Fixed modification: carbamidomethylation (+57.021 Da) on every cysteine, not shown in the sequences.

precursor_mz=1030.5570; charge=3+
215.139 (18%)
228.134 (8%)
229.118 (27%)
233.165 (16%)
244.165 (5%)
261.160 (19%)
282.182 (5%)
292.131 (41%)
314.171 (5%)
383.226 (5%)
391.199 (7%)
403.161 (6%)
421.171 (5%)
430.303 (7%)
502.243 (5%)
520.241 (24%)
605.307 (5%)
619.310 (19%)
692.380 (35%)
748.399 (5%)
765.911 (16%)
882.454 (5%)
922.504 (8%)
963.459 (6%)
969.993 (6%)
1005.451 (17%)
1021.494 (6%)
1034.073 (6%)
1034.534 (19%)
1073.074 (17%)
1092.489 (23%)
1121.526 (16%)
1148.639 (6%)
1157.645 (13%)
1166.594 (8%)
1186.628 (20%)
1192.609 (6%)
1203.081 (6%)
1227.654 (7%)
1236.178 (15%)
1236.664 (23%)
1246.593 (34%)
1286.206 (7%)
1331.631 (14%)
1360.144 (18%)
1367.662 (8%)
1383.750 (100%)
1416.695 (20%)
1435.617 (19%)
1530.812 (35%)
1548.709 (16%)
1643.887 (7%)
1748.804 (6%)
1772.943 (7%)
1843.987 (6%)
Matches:
1. VEYQVVNLSTLAELFPEGGEVAKADLVAK: good, 90%
Mods: none
Formula: C140H225N33O45
Precursor mass error: +5.2 ppm
Bond coverage: 12 of 28
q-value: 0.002
Protein match: Large ribosomal subunit protein uL15 (rplO, Q0RRQ2)
Precursor neutral mass: 3088.649 Da
Order not fixed by the main ion series: V1-E2, Y3-Q4, N7-L8, S9-L11, P16-E17, G18-D25, L26-K29
Peak identities:
215.139 (18%) [int(TL)]
228.134 (8%) [int(QV)]
229.118 (27%) [b_2]
233.165 (16%) [int(LF-CO)]
244.165 (5%) [?]
261.160 (19%) [int(LF)]
282.182 (5%) [?]
292.131 (41%) [int(YQ)]
314.171 (5%) [int(LAE)]
383.226 (5%) [?]
391.199 (7%) [int(YQV)]
403.161 (6%) [int(EYQ-H2O)]
421.171 (5%) [int(EYQ)]
430.303 (7%) [y_4]
502.243 (5%) [?]
520.241 (24%) [b_4]
605.307 (5%) [?]
619.310 (19%) [b_5]
692.380 (35%) [y_14++]
748.399 (5%) [?]
765.911 (16%) [y_15++]
882.454 (5%) [?]
922.504 (8%) [y_18++]
963.459 (6%) [?]
969.993 (6%) [?]
1005.451 (17%) [?]
1021.494 (6%) [?]
1034.073 (6%) [?]
1034.534 (19%) [?]
1073.074 (17%) [y_21++]
1092.489 (23%) [?]
1121.526 (16%) [?]
1148.639 (6%) [?]
1157.645 (13%) [y_12]
1166.594 (8%) [?]
1186.628 (20%) [y_23++]
1192.609 (6%) [?]
1203.081 (6%) [?]
1227.654 (7%) [y_24-NH3++]
1236.178 (15%) [y_24++]
1236.664 (23%) [?]
1246.593 (34%) [?]
1286.206 (7%) [?]
1331.631 (14%) [?]
1360.144 (18%) [?]
1367.662 (8%) [?]
1383.750 (100%) [y_14]
1416.695 (20%) [?]
1435.617 (19%) [?]
1530.812 (35%) [y_15]
1548.709 (16%) [?]
1643.887 (7%) [y_16]
1748.804 (6%) [?]
1772.943 (7%) [y_17]
1843.987 (6%) [y_18]

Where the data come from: Species of origin: Frankia alni. Experimental condition: strain: ACN14a. Digestion of the proteins employed trypsin. Instrument used: Q Exactive HF.